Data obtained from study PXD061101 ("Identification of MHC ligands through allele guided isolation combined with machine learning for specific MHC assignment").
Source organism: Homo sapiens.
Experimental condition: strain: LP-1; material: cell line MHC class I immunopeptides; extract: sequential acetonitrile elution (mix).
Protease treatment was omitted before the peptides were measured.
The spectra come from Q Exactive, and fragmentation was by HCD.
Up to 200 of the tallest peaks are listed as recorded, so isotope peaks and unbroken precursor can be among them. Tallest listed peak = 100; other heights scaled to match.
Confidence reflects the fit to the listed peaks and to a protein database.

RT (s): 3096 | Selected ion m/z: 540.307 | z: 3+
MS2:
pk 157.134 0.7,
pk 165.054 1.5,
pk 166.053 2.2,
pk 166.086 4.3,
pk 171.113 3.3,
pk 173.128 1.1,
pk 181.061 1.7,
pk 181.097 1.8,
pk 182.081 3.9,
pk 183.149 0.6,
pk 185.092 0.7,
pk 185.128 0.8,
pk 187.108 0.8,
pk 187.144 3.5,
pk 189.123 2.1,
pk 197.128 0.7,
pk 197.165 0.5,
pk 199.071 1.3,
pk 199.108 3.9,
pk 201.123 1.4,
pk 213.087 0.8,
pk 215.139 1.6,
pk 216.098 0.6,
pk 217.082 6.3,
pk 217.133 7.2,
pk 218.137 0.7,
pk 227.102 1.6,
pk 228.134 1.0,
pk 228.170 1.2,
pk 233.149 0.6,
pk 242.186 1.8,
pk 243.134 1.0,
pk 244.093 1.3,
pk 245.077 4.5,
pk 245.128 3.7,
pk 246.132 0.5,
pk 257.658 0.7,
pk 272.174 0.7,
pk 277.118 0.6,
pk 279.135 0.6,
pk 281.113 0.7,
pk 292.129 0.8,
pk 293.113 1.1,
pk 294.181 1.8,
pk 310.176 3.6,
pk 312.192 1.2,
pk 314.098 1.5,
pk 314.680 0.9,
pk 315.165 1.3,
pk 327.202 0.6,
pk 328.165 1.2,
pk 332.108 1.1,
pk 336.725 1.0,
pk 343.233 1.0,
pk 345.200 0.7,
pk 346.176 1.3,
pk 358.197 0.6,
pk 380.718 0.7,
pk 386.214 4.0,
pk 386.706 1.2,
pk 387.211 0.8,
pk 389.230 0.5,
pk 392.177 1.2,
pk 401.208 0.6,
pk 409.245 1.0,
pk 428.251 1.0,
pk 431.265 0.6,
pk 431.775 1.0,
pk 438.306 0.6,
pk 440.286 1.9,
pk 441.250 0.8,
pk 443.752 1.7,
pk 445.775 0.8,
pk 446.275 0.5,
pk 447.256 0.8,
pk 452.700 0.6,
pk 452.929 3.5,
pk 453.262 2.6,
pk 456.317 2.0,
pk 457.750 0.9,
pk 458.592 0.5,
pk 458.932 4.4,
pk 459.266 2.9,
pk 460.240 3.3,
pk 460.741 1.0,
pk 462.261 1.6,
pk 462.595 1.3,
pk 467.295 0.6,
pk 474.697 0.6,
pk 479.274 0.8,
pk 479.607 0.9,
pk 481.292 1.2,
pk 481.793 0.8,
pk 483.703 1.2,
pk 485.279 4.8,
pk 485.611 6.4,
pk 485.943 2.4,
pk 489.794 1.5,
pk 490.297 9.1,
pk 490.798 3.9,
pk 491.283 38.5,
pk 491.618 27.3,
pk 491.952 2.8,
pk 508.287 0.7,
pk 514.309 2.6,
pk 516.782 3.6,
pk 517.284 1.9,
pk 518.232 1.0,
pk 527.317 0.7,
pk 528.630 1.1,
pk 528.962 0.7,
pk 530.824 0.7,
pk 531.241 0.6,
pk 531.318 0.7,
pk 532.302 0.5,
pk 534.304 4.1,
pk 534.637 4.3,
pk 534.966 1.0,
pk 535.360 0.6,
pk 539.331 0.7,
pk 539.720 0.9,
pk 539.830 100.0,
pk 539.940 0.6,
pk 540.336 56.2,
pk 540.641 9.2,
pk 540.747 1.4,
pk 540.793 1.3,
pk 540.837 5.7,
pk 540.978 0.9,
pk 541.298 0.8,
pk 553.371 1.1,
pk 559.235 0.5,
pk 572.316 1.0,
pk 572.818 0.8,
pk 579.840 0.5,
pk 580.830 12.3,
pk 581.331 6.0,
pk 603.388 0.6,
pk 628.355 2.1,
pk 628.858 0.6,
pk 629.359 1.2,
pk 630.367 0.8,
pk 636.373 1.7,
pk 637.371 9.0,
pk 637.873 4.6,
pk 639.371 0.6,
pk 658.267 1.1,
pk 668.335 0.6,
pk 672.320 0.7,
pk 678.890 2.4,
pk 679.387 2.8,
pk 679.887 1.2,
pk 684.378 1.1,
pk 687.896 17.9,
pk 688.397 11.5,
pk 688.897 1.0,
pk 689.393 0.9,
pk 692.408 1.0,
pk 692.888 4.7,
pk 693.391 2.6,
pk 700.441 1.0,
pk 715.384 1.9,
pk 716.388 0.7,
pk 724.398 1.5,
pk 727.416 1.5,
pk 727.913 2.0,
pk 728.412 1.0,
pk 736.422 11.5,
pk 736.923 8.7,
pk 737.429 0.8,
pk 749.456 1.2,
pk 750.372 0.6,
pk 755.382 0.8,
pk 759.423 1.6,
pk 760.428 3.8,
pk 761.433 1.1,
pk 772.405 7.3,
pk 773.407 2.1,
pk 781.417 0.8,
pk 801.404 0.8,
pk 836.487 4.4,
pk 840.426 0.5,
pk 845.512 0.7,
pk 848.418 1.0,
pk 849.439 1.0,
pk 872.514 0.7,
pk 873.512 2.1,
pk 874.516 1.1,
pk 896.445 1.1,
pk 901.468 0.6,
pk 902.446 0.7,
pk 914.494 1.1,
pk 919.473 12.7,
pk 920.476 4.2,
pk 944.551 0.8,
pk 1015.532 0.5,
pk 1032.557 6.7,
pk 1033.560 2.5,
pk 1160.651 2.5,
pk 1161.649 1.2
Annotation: 491.283 (y13^3+); 491.618 (y13^3+ isotope); 687.896 (y12^2+); 919.473 (y8); 580.830 (y10^2+); 736.422 (y13^2+); 688.397 (y12^2+ isotope); 637.371 (y11^2+); 736.923 (y13^2+ isotope); 772.405 (y7); 217.133 (a2); 1032.557 (y9); 581.331 (y10^2+ isotope); 637.873 (y11^2+ isotope); 458.932 (y12^3+); 534.637 (precursor-H2O^3+ isotope); 920.476 (y8 isotope); 534.304 (precursor-H2O^3+); 386.214 (y3); 199.108 (PT internal); 245.128 (b2); 516.782 (y9^2+); 187.144 (TI-CO internal); 460.240 (y8^2+); 171.113 (PT-CO internal); 459.266 (y12^3+ isotope); 491.952 (y13^3+ 2nd isotope); 679.387 (y12-NH3^2+); 514.309 (y4); 1033.560 (y9 isotope); 1160.651 (y10); 678.890 (y12-H2O^2+); 628.355 (y5); 773.407 (y7 isotope); 727.913 (y13-NH3^2+); 456.317 (TIKI internal); 517.284 (y9^2+ isotope); 715.384 (y6); 440.286 (PTIK internal); 181.097 (PT-H2O internal); 242.186 (IK internal); 294.181 (b5^2+); 215.139 (TI internal); 727.416 (y13-H2O^2+); 346.176 (b3); 629.359 (y5 isotope); 328.165 (b3-H2O); 312.192 (PTI internal); 386.706 (y7^2+); 679.887 (y12-NH3^2+ isotope); 1161.649 (y10 isotope); 553.371 (PTIKI internal); 343.233 (TIK internal); 460.741 (y8^2+ isotope); 688.897 (y12^2+ 2nd isotope); 572.316 (y10-NH3^2+); 534.966 (precursor-H2O^3+ 2nd isotope); 728.412 (y13-NH3^2+ isotope); 700.441 (b6); 314.680 (y5^2+); 689.393 (y12^2+ 3rd isotope); 292.129 (FGS internal); 441.250 (b4-H2O); 387.211 (y7^2+ isotope); 755.382 (y7-NH3); 572.818 (y10-NH3^2+ isotope); 630.367 (y5 2nd isotope); 737.429 (y13^2+ 2nd isotope); 218.137 (a2 isotope); 272.174 (y2); 257.658 (y4^2+); 902.446 (y8-NH3); 716.388 (y6 isotope); 197.128 (TI-H2O internal); 358.197 (y6^2+); 901.468 (y8-H2O); 246.132 (b2 isotope); 446.275 (KIFG internal); 1015.532 (y9-NH3)
Matches:
* FPTIKIFGSNKNRP - almost certain
Modifications: none
Calculated monoisotopic mass: 1617.8991 Da
Explained intensity: 47%
Bond coverage: 12 of 13
Species: Homo sapiens
Order not shown by the fragments: R13-P14